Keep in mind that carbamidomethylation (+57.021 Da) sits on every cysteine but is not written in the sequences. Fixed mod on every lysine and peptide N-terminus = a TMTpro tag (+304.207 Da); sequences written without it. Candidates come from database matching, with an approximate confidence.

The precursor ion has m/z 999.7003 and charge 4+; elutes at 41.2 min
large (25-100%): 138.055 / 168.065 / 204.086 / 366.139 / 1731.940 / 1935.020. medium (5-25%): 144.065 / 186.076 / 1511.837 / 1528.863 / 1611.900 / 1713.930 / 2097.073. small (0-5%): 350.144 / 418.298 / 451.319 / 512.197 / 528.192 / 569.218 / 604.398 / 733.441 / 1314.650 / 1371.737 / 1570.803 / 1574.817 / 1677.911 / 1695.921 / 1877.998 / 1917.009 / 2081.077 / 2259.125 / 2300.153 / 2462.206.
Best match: LSVECANK plus an N-glycan near 2467 Da; its composition is open - good, 90%
Neutral mass: 3994.772 Da
Ion assignments:
y1: 451.319
b1: 418.298
b3: 604.398
b4: 733.441
HexNAc fragment: 138.055
HexNAc fragment: 144.065
HexNAc-2H2O: 168.065
HexNAc-H2O: 186.076
HexNAc: 204.086
HexHexNAc: 366.139
HexHexNAcFuc: 512.197
Hex2HexNAc: 528.192
Y0: 1528.863
Y1: 1731.940
Y1+Fuc: 1877.998
Y2: 1935.020
Y2+Fuc: 2081.077
Y3: 2097.073
Y4: 2259.125

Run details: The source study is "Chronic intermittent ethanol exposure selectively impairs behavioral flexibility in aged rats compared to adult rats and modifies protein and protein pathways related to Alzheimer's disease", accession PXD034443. The biological material was derived from Rattus norvegicus. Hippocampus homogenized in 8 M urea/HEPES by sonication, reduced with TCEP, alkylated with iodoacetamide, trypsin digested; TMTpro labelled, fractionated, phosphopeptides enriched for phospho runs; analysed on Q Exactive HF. Conditions of this sample: material: hippocampus; time: aged (70 weeks old at start); tmt mix: ethanol gavage and water gavage rats; fraction: 3. The protein sample was treated with trypsin for digestion. Acquired on Q Exactive HF.